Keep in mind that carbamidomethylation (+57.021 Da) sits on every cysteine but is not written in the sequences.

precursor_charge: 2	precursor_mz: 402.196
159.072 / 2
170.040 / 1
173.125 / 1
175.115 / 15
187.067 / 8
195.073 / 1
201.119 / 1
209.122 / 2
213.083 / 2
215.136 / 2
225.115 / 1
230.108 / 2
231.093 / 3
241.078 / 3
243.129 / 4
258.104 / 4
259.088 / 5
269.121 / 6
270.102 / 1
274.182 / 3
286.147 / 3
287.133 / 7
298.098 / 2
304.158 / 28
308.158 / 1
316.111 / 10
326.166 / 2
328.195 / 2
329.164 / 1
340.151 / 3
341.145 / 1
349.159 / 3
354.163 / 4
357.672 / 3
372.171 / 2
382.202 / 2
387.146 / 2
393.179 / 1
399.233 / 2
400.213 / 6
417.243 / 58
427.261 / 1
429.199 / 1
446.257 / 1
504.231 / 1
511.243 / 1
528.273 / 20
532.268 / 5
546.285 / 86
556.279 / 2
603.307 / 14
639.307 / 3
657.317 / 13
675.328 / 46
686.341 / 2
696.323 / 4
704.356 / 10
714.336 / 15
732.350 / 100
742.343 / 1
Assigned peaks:
| m/z | ion |
|---|---|
| 175.12 | y1 |
| 304.16 | y2 |
| 417.24 | y3 |
| 546.29 | y4 |
| 675.33 | y5 |
| 732.35 | y6 |
| 258.10 | b3 |
| 387.15 | b4 |
| 286.15 | y2-H2O |
| 287.13 | y2-NH3 |
| 399.23 | y3-H2O |
| 400.21 | y3-NH3 |
| 528.27 | y4-H2O |
| 657.32 | y5-H2O |
| 329.16 | y5-H2O(2+) |
| 714.34 | y6-H2O |
| 357.67 | y6-H2O(2+) |
| 230.11 | a3 |
| 316.11 | int GEE |
| 354.16 | int EEL-H2O |
| 372.17 | int EEL |
Sequence: AGEELER
Confidence: 99%
Other candidates: nothing close
Molecular formula: C32H54N10O14; Theoretical neutral mass: 802.3821 Da; Share of listed intensity explained: 79%; Backbone bonds with an ion: 6 of 6; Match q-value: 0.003; Observed mass: 802.377 Da; Order not shown by the fragments: none

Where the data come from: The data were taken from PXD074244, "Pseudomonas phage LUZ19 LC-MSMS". The sample material stems from Pseudomonas phage LUZ19. Digestion enzyme: trypsin. Instrument used: impact II.